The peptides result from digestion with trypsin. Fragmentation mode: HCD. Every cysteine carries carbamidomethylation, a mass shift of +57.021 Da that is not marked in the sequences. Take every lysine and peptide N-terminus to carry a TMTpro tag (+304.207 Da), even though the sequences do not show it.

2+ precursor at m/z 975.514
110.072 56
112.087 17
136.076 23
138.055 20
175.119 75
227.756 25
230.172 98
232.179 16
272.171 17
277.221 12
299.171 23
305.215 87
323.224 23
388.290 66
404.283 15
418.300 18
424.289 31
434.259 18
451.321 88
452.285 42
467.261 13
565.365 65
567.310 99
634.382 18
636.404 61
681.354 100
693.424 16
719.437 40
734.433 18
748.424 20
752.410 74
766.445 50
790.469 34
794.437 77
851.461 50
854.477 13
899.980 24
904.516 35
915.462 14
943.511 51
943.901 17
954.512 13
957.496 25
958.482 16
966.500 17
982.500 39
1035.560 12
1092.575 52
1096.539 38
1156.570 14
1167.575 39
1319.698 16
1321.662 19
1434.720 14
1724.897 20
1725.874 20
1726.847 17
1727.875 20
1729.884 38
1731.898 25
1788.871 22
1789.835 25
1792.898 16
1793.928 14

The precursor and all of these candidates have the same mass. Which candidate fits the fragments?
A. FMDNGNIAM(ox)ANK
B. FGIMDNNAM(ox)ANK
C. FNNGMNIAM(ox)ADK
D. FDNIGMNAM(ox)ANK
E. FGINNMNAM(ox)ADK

Option D, FDNIGMNAM(ox)ANK. b and y ions matched: 7 for A, 8 for B, 2 for C, 13 for D and 2 for E.

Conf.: 99%
Fragment matches:
- whole tag, 305.215
- a(1), 424.289
- y(1), 451.321
- b(1), 452.285
- y(2), 565.365
- b(2), 567.310
- y(3), 636.404
- b(3), 681.354
- y(4)-CH4SO, 719.437
- a(4), 766.445
- b(4), 794.437
- b(5), 851.461
- y(5), 854.477
- y(6)-CH4SO, 904.516
- precursor-CH4SO^2, 943.511
- a(6), 954.512
- precursor-H2O^2, 966.500
- b(6), 982.500
- y(7)-CH4SO, 1035.560
- y(8)-CH4SO, 1092.575
- b(7), 1096.539
- y(8), 1156.570
- b(8), 1167.575
- b(10)-CH4SO, 1321.662